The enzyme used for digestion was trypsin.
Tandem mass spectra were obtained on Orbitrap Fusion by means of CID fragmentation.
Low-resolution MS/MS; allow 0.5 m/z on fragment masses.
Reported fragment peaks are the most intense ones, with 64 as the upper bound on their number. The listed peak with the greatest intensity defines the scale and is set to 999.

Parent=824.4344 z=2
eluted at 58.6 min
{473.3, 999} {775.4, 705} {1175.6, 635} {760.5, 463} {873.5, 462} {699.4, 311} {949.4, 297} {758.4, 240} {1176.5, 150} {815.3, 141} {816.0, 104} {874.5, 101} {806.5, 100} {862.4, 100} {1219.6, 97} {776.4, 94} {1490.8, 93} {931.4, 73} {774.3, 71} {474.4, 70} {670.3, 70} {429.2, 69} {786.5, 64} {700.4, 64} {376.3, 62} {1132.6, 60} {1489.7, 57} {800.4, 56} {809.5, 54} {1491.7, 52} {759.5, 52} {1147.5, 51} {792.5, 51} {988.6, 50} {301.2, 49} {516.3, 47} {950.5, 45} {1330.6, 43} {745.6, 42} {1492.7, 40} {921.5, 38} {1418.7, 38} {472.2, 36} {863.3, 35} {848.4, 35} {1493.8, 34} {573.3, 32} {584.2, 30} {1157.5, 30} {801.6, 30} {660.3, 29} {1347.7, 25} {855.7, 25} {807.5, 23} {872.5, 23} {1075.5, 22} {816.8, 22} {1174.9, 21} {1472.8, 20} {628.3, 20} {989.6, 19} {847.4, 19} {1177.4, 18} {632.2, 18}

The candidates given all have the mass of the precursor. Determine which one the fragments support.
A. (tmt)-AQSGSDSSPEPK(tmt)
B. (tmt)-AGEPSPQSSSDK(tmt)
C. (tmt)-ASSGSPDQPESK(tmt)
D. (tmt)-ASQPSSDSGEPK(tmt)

(tmt)-AQSGSDSSPEPK(tmt), choice A. Compare the matched b and y ions: 19 for A, 5 for B, 3 for C and 10 for D.

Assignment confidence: very high
Fragment assignments: 376.3 y1; 473.3 y2; 699.4 y4; 786.5 y5; 873.5 y6; 988.6 y7; 1075.5 y8; 1132.6 y9; 1219.6 y10; 1347.7 y11; 301.2 b1; 429.2 b2; 516.3 b3; 573.3 b4; 660.3 b5; 775.4 b6; 862.4 b7; 949.4 b8; 1175.6 b10; 1330.6 y11-NH3; 758.4 b6-NH3; 931.4 b8-H2O; 1157.5 b10-H2O; 921.5 a8; 815.3 precursor-H2O++; 474.4 y2 isotope; 700.4 y4 isotope; 759.5 b6-NH3 isotope; 776.4 b6 isotope; 863.3 b7 isotope; 874.5 y6 isotope; 950.5 b8 isotope; 989.6 y7 isotope; 1176.5 b10 isotope